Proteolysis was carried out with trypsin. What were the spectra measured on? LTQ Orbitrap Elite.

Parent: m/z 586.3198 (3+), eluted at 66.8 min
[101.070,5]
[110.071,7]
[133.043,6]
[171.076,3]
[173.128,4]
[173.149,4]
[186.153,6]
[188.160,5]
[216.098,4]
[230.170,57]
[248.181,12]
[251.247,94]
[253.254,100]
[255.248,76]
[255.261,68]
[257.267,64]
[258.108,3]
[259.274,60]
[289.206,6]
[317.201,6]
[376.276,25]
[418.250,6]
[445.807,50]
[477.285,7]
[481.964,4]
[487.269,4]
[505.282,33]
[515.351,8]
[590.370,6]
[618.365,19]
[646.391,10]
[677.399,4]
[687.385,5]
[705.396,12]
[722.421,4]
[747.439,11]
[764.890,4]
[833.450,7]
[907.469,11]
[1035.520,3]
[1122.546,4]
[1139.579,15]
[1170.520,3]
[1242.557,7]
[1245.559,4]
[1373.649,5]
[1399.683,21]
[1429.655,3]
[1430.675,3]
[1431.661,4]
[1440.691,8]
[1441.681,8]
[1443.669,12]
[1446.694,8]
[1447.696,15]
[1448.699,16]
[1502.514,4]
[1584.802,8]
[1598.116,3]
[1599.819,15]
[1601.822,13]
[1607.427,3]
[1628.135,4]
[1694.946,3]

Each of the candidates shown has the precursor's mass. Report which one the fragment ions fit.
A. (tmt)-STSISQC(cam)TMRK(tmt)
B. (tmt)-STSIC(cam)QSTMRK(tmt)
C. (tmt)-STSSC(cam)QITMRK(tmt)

Select A ((tmt)-STSISQC(cam)TMRK(tmt)). Matched b and y ions by option: 8 for A, 6 for B and 4 for C.

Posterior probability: 90%
Matched peaks: 376.276 y1, 1139.579 y7, 317.201 b1, 418.250 b2, 505.282 b3, 618.365 b4, 705.396 b5, 833.450 b6, 515.351 y2-NH3, 646.391 y3-NH3, 747.439 y4-NH3, 907.469 y5-NH3, 1035.520 y6-NH3, 1122.546 y7-NH3, 487.269 b3-H2O, 687.385 b5-H2O, 289.206 a1, 477.285 a3, 590.370 a4, 677.399 a5, 101.070 Q immonium, 133.043 C(cam) immonium, 230.170 whole tag